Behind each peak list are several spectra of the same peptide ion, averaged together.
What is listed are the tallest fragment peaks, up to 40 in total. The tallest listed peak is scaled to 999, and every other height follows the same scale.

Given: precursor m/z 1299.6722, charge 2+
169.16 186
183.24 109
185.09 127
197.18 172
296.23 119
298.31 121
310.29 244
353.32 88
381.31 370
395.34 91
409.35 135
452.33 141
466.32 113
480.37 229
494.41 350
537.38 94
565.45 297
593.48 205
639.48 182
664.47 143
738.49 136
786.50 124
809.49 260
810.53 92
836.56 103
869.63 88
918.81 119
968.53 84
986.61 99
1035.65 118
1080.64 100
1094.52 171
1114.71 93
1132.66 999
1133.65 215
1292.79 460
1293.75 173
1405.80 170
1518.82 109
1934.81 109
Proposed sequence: VPVLALAGDEDLIC(cam)PPEAVYETVK
Estimated confidence: secure
PTMs: carbamidomethylation on C14
Chemical formula: C117H188N26O38S
Bonds covered: 15 of 23
Peak labels:
169.16 → a(2)
197.18 → b(2)
296.23 → b(3)
381.31 → a(4)
409.35 → b(4)
452.33 → a(5)
480.37 → b(5)
565.45 → a(6)
593.48 → b(6)
639.48 → y(5)
664.47 → b(7)
738.49 → y(6)
809.49 → y(7)
810.53 → y(7) isotope
836.56 → b(9)
1035.65 → y(9)
1080.64 → b(11)
1114.71 → y(10)-H2O
1132.66 → y(10)
1133.65 → y(10) isotope
1292.79 → y(11)
1293.75 → y(11) isotope
1405.80 → y(12)
1518.82 → y(13)

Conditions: Species sampled: Zea mays. Fragmentation | HCD. Low-resolution MS/MS; allow 0.5 m/z on fragment masses.